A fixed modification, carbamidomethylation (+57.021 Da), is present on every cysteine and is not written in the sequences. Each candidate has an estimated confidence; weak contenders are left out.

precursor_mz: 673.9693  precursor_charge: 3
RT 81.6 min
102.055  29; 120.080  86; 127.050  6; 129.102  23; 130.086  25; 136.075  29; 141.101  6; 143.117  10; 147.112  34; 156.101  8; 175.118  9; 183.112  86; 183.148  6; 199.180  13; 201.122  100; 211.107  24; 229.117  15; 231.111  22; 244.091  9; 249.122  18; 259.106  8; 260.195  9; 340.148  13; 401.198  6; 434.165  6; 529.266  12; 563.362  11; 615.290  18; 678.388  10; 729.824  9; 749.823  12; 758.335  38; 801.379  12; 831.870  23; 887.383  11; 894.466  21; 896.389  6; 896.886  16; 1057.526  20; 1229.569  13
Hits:
1. EVEFGNDGDYSEDRFIK | near certain
PTMs: none | Theoretical neutral mass: 2018.8858 Da | Share of listed intensity explained: 72% | Bond coverage: 11 of 16 | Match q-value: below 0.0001 | Measured neutral mass: 2018.886 Da | Order taken from the database: E1-V2, N6-D7, G8-D9, S11-E12, R14-F15
Matched peaks:
102.055  29 (a1+); 120.080  86 (immonium F); 127.050  6 (?); 129.102  23 (y1-H2O+); 130.086  25 (y1-NH3+); 136.075  29 (immonium Y); 141.101  6 (?); 143.117  10 (?); 147.112  34 (y1+); 156.101  8 (?); 175.118  9 (?); 183.112  86 (?); 183.148  6 (?); 199.180  13 (?); 201.122  100 (a2+); 211.107  24 (b2-H2O+); 229.117  15 (b2+); 231.111  22 (?); 244.091  9 (?); 249.122  18 (?); 259.106  8 (?); 260.195  9 (y2+); 340.148  13 (b3-H2O+); 401.198  6 (?); 434.165  6 (internal FGND); 529.266  12 (y8++); 563.362  11 (y4+); 615.290  18 (y10++); 678.388  10 (y5+); 729.824  9 (y12++); 749.823  12 (y13-NH3++); 758.335  38 (y13++); 801.379  12 (?); 831.870  23 (y14++); 887.383  11 (y15-H2O++); 894.466  21 (y7+); 896.389  6 (y15++); 896.886  16 (?); 1057.526  20 (y8+); 1229.569  13 (y10+)

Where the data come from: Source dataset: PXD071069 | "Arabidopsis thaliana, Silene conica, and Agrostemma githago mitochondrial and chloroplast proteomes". The sample: organism: Arabidopsis thaliana; strain: Col-0; material: purified chloroplasts from rosette leaves; time: about 9 weeks after sowing; medium: potting mix, short day (10 h light); extract: PreOmics iST lysis, S-trap tryptic digest. Proteolysis was carried out with trypsin. Acquisition details: instrument Q Exactive HF, fragmentation HCD.